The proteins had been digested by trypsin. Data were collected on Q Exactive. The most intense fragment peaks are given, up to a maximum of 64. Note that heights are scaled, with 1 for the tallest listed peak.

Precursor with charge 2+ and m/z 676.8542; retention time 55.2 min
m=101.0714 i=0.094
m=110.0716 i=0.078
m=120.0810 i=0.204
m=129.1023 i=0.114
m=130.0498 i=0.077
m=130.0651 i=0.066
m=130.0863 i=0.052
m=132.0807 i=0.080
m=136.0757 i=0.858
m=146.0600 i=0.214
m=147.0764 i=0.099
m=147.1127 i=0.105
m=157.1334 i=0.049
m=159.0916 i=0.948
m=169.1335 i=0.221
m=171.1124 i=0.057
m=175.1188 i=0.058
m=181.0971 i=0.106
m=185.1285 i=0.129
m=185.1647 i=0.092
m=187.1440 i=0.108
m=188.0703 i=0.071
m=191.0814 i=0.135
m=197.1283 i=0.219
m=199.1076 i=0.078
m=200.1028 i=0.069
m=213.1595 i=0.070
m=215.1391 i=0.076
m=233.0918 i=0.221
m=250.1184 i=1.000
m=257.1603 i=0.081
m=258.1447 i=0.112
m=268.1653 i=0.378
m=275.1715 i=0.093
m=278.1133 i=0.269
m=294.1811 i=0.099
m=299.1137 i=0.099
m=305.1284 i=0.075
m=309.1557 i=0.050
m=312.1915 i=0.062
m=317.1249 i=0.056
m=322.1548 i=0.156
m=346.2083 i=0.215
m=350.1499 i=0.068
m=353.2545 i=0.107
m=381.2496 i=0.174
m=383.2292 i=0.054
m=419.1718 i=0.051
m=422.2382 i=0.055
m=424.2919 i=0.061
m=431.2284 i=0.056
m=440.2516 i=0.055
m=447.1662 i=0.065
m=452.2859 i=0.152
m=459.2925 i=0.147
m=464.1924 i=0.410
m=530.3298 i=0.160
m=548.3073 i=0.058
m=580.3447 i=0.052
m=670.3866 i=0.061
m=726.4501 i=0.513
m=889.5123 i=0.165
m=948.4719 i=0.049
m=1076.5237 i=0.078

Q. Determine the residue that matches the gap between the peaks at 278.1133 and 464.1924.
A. A residue mass of 186.0793, that of tryptophan (W), matches the observed gap of 186.0791.

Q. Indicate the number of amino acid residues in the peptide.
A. Its length is 11 residues.

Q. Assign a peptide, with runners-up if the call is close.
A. NYWYPVALAQK, secure, 99%

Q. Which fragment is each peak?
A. 147.1127 = y1; 275.1715 = y2; 346.2083 = y3; 459.2925 = y4; 530.3298 = y5; 726.4501 = y7; 889.5123 = y8; 278.1133 = b2; 464.1924 = b3; 129.1023 = y1-H2O; 130.0863 = y1-NH3; 257.1603 = y2-H2O; 258.1447 = y2-NH3; 447.1662 = b3-NH3; 250.1184 = a2; 157.1334 = int(AL-CO); 169.1335 = int(PV-CO); 171.1124 = int(VA); 185.1285 = int(AL); 197.1283 = int(PV); 200.1028 = int(AQ); 268.1653 = int(PVA); 322.1548 = int(YW-CO); 350.1499 = int(YW); 381.2496 = int(PVAL); 431.2284 = int(YPVA); 452.2859 = int(PVALA); 580.3447 = int(PVALAQ); 101.0714 = immonium Q; 136.0757 = immonium Y; 159.0916 = immonium W

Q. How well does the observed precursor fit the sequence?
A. The error is +1.0 ppm, given a calculated m/z of 676.8535.

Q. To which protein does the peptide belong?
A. Rieske domain-containing protein (Synpcc7942_2035, Q31LK4), residues 5 to 15; the same sequence is also encoded elsewhere (other genes: 1).

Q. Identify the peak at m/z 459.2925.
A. Assignment for m/z 459.2925: y4, i.e. the last 4 residues (LAQK), charge 1+.